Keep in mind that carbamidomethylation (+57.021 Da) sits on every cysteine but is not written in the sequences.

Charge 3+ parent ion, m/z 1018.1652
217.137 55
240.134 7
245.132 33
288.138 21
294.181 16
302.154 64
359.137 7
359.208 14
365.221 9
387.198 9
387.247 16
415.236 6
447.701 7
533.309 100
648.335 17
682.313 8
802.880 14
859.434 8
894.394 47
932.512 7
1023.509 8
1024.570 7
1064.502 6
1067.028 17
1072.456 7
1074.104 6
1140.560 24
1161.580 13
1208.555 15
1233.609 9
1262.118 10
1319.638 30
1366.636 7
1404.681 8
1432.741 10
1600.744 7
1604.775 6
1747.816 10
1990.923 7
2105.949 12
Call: MLGLDGWFSTNILGN(deam)RDGEVLDDPAAFK
How sure: 0.95
Not ruled out: none in contention
Chemical formula: C136H206N34O44S | Calculated mass: 3051.4648 Da | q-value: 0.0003 | Species: Myxococcus xanthus | Residues whose order the peaks leave open: M1-L2, T10-I12, G14-D17, G18-D22, P24-A25, F27-K28
Ion assignments: 533.309: y5; 302.154: b3; 217.137: a2; 245.132: b2; 1319.638: y24²⁺; 1140.560: y21²⁺; 1067.028: y20²⁺; 648.335: y6; 294.181: y2; 802.880: y15²⁺; 1161.580: y11; 1262.118: y23²⁺; 1233.609: y22²⁺; 365.221: y3; 859.434: y16²⁺; 1404.681: y26²⁺; 1023.509: y19²⁺; 359.137: internal DGW; 240.134: internal PAA; 1604.775: y15; 415.236: b4

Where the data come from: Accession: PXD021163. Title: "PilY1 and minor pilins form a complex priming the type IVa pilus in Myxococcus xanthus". Species sampled: Myxococcus xanthus DK 1622. The sample: strain: DK1622 derivative. The peptides result from digestion with trypsin. Mass spectrometer: Q Exactive.